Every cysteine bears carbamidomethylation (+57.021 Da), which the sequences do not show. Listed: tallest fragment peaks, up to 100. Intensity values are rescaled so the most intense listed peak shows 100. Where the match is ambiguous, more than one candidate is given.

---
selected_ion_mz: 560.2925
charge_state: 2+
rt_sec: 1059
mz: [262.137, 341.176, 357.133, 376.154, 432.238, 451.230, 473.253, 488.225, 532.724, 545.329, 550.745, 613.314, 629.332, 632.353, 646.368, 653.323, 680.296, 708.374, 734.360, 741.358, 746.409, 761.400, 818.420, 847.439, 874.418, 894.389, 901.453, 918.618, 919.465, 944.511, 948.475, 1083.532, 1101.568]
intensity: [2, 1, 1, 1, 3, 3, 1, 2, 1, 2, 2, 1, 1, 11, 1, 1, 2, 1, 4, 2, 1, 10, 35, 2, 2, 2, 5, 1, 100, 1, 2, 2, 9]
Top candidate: SITGESLAVDK
Posterior probability: 0.99
Runners-up: none
Modifications: none
Calculated monoisotopic mass: 1118.5819 Da
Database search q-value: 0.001
Protein: Plasma membrane ATPase (PDIGIT_LOCUS4206, A0A9W4U9A9)
Protein's organism: Periconia digitata
Order not shown by the fragments: S1-I2, A8-V9, D10-K11
Matched peaks:
ion	m/z
y2	262.137
b4-H2O	341.176
y4	432.238
y9-H2O²⁺	451.230
b5	488.225
y5	545.329
y6	632.353
b8-H2O	741.358
y7	761.400
y8	818.420
y9-H2O	901.453
y9	919.465

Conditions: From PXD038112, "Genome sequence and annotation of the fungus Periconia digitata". The biological material was derived from Periconia digitata. The sample: strain: Y3 (CNCM I-4278); material: mycelium. The peptides result from digestion with trypsin. The mass spectrometer used for acquisition was timsTOF Pro.